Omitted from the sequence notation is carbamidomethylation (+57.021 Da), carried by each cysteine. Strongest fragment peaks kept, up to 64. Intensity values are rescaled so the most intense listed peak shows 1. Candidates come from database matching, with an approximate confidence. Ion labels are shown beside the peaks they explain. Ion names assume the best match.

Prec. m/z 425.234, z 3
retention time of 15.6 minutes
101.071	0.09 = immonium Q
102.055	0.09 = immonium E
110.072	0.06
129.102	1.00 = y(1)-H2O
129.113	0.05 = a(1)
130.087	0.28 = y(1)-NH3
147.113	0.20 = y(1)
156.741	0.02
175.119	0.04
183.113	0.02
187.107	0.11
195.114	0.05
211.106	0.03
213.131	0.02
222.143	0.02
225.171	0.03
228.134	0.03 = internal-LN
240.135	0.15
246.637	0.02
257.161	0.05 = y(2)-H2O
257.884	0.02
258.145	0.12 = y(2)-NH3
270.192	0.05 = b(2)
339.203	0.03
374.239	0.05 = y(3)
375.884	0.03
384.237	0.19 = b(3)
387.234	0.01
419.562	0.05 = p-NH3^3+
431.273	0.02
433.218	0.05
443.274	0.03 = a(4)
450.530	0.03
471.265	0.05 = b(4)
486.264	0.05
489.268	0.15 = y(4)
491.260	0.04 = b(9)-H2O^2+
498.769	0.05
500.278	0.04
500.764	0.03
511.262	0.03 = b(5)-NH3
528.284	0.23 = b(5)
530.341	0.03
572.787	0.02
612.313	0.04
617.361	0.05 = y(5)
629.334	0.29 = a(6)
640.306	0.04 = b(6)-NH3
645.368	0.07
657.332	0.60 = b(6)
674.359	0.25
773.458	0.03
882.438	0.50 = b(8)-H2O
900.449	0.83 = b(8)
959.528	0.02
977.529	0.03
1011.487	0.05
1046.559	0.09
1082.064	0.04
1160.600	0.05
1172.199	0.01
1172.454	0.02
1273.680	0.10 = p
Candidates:
1. RLNSGEKDVQK, high, 99%
Modified residues: none
Formula: C52H92N18O19
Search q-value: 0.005
Precursor neutral mass: 1272.680 Da
Stretches of unproven order: R1-L2, V9-Q10

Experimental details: The digestion used trypsin. The instrument was Q Exactive HF.